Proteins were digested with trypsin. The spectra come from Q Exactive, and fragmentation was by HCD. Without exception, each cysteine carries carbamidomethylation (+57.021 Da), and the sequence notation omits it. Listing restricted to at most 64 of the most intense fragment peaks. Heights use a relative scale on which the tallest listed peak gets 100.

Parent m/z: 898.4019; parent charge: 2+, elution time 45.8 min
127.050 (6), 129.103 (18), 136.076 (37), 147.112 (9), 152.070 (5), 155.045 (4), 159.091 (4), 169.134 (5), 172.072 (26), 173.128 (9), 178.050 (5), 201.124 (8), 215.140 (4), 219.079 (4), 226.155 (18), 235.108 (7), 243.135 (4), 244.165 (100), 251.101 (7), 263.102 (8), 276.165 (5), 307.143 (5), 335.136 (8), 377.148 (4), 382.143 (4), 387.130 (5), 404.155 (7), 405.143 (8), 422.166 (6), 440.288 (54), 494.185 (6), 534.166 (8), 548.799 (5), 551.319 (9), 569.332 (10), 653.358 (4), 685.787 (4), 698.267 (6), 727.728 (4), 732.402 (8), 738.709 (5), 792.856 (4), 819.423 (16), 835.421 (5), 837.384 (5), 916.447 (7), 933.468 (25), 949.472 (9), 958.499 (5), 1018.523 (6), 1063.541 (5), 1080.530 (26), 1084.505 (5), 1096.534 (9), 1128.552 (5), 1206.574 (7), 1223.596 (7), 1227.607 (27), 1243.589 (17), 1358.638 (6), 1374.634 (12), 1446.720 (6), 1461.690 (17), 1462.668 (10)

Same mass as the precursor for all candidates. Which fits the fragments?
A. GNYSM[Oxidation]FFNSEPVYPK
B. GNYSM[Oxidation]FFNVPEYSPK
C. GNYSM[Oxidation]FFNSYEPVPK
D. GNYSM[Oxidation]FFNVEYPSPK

C, which is GNYSM[Oxidation]FFNSYEPVPK.

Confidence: almost certain
Ion assignments: y1 147.112, y2 244.165, y4 440.288, y5 569.332, y6 732.402, y7 819.423, y8 933.468, y9 1080.530, y10 1227.607, y11 1374.634, y12 1461.690, b2 172.072, b3 335.136, b4 422.166, y1-H2O 129.103, y2-H2O 226.155, y5-H2O 551.319, y8-NH3 916.447, b2-NH3 155.045, b4-H2O 404.155, b4-NH3 405.143, b6-H2O 698.267, a3 307.143, internal-YS 251.101, internal-SM[Oxidation]F 382.143, internal-NSYE 494.185, imm(Y) 136.076